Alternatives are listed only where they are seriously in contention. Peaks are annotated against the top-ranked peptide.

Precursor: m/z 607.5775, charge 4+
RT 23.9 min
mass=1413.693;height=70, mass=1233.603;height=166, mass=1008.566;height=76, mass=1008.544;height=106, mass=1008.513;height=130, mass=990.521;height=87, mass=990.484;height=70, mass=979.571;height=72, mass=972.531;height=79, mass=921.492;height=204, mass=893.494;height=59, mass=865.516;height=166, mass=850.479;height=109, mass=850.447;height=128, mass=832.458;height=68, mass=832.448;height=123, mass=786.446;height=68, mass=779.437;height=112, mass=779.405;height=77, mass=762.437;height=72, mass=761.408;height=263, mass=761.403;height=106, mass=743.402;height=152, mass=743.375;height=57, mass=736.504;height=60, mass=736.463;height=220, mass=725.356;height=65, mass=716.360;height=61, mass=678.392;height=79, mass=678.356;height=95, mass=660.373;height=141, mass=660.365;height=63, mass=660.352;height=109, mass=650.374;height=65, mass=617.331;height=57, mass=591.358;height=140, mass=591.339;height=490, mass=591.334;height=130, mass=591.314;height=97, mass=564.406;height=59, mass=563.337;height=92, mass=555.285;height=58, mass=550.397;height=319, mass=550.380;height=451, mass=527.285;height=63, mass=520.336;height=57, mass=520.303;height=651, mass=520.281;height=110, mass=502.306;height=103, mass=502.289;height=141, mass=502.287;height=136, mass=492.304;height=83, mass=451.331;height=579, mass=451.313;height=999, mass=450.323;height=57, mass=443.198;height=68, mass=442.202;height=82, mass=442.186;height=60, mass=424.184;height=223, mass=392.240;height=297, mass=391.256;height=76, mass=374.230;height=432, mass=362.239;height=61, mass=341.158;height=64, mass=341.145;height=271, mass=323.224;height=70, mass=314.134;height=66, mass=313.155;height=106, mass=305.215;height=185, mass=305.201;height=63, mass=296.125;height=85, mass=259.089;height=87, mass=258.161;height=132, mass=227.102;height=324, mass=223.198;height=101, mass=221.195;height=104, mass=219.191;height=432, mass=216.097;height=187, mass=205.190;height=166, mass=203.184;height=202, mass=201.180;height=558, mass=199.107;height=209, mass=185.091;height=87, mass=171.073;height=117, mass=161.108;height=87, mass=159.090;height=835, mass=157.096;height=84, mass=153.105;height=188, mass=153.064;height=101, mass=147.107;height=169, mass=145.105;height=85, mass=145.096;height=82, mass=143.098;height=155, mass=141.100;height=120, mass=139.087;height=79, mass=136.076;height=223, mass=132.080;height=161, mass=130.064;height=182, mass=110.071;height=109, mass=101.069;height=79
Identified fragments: y(1) at 451.31, y(2) at 550.38, y(3) at 736.46, y(4) at 865.52, b(1) at 392.24, b(2) at 520.30, b(3) at 591.34, b(4) at 678.36, b(5) at 779.41, b(6) at 850.45, b(7) at 921.49, b(8) at 1008.51, b(2)-18 at 502.29, b(4)-18 at 660.37, b(5)-18 at 761.41, b(6)-18 at 832.45, b(8)-18 at 990.52, a(2) at 492.30, a(3) at 563.34, a(4) at 650.37, a(7) at 893.49, int(PENT) at 442.19, Imm-Q at 101.07, Imm-W at 159.09
Candidates, best first:
- (+304.21)-SQASTAASPENTLEWVK(+304.21), secure
Formula: C92[13C]14H171N27[15N]2O35; Backbone bonds with an ion: 12 of 16; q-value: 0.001; Protein: lactoylglutathione lyase (Ahy_A03g014445, A0A445DY22); Location: 84-100; Taxon: Arachis hypogaea; Observed mass: 2426.281 Da; Specificity: one end was not made by the enzyme; Order not fixed by the main ion series: P9-L13

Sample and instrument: Species sampled: Arachis hypogaea. The sample: run type: fraction series; material: shell; extract: high-pH reversed-phase peptide fraction; itraq channels: mixed treatment conditions. Proteolysis was carried out with trypsin. Recorded on TripleTOF 5600.